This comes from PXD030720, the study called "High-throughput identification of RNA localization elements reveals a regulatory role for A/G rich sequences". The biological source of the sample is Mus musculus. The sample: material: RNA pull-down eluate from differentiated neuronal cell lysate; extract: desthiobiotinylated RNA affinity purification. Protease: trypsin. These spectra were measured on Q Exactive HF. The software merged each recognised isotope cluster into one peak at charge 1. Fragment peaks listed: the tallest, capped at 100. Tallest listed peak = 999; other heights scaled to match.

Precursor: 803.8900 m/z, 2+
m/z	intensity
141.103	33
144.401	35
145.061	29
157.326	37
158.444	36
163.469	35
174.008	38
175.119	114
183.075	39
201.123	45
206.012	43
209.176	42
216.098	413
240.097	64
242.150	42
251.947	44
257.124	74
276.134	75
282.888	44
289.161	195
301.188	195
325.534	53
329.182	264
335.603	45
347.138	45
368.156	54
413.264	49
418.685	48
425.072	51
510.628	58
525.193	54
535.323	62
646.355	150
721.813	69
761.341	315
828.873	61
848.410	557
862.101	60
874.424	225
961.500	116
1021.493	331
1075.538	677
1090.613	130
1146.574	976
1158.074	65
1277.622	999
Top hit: VTEQQFIELDDNR 0.99
Monoisotopic mass: 1605.7635 Da; Intensity explained: 17%; Bonds covered: 6 of 12; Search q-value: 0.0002; Source protein: Structural maintenance of chromosomes protein 5 (Smc5, Q8CG46); Protein positions: 797-809; Species: Mus musculus; Stretches of unproven order: V1-T2, E3-Q5, E8-D11
Annotated peaks: y1 at 175.119; y2 at 289.161; y6 at 761.341; y7 at 874.424; y8 at 1021.493; b2 at 201.123